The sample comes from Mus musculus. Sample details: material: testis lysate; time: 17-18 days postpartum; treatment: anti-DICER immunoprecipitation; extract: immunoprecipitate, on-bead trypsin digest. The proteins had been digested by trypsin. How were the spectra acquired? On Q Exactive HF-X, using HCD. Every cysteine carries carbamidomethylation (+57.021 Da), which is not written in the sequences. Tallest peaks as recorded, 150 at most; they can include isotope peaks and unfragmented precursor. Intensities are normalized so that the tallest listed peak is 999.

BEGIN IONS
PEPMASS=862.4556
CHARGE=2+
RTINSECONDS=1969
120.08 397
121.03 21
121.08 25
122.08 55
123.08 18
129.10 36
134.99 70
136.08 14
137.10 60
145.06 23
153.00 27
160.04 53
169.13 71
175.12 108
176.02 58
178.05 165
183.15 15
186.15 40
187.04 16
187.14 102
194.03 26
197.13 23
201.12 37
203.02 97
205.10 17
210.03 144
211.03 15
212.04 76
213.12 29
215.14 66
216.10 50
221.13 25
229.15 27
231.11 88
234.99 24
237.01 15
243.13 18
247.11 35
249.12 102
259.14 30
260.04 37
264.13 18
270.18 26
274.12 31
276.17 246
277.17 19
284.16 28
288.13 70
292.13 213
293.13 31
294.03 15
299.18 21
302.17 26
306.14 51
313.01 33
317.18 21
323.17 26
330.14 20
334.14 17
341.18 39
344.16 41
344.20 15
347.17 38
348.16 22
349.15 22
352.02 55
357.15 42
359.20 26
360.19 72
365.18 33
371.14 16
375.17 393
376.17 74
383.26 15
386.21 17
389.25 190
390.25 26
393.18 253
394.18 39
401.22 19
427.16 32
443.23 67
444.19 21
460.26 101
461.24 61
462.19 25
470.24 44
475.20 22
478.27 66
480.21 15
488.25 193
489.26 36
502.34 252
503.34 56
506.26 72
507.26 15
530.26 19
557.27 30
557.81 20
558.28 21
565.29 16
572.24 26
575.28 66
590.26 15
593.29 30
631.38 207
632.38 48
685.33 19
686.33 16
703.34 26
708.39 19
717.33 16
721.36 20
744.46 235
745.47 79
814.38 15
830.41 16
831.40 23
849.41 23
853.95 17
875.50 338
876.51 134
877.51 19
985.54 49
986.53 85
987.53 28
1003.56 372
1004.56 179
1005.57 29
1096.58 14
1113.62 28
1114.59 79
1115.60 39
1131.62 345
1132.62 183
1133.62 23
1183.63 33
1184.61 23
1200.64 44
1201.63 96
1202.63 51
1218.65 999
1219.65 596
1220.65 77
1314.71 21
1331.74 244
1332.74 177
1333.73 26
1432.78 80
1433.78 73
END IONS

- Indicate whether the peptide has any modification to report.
  Nope.

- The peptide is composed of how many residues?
  Length: 15 residues.

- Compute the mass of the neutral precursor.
  Neutral mass: 1722.897 Da; formula: (m/z − 1.00728) × 2.

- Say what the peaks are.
  - y1 +R, 175.12
- y2 +T, 276.17
- y3 +I, 389.25
- y4 +L, 502.34
- y5 +E, 631.38
- y6 +L, 744.46
- y7 +M, 875.50
- y8 +Q, 1003.56
- y9 +Q, 1131.62
- y10 +S, 1218.65
- y11 +L, 1331.74
- y12 +T, 1432.78
- b2 +SG, 145.06
- b3 +F, 292.13
- b4 +T, 393.18
- b5 +L, 506.26
- b6 +S, 593.29
- b8 +QQ, 849.41
- y2-NH3, 259.14
- y8-NH3, 986.53
- y9-NH3, 1114.59
- y10-H2O, 1200.64
- y10-NH3, 1201.63
- y11-NH3, 1314.71
- b3-H2O, 274.12
- b4-H2O, 375.17
- b5-H2O, 488.25
- b6-H2O, 575.28
- b7-H2O, 703.34
- b8-H2O, 831.40
- a3, 264.13
- a4, 365.18
- a5, 478.27
- a6, 565.29
- parent-NH3^2+, 853.95
- internal-TL-CO, 187.14
- internal-TL-H2O, 197.13
- internal-LS, 201.12
- internal-GF, 205.10
- internal-TL, 215.14
- internal-SQ, 216.10
- internal-FT-CO, 221.13
- internal-FT-H2O, 231.11
- internal-LE, 243.13
- internal-FT, 249.12
- internal-TLS-H2O, 284.16
- internal-GFT-H2O, 288.13
- internal-TLS, 302.17
- internal-GFT, 306.14
- internal-SQQ, 344.16
- internal-SQQM, 475.20
- immonium F, 120.08
- immonium F isotope, 121.08
- y2 isotope, 277.17
- b3 isotope, 293.13
- b4-H2O isotope, 376.17
- y3 isotope, 390.25
- b4 isotope, 394.18
- y4 isotope, 503.34
- b5 isotope, 507.26
- y5 isotope, 632.38
- y6 isotope, 745.47
- y7 isotope, 876.51
- y7 2nd isotope, 877.51
- y8-NH3 isotope, 987.53
- y8 isotope, 1004.56
- y8 2nd isotope, 1005.57
- y9-NH3 isotope, 1115.60
- y9 isotope, 1132.62
- y9 2nd isotope, 1133.62
- y10-NH3 isotope, 1202.63
- y10 isotope, 1219.65
- y10 2nd isotope, 1220.65
- y11 isotope, 1332.74
- y11 2nd isotope, 1333.73
- y12 isotope, 1433.78

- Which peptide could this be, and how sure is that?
  SGFTLSQQMLELITR - very strong, 99%

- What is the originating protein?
  Endoribonuclease Dicer (Dicer1, Q8R418), residues 834 to 848.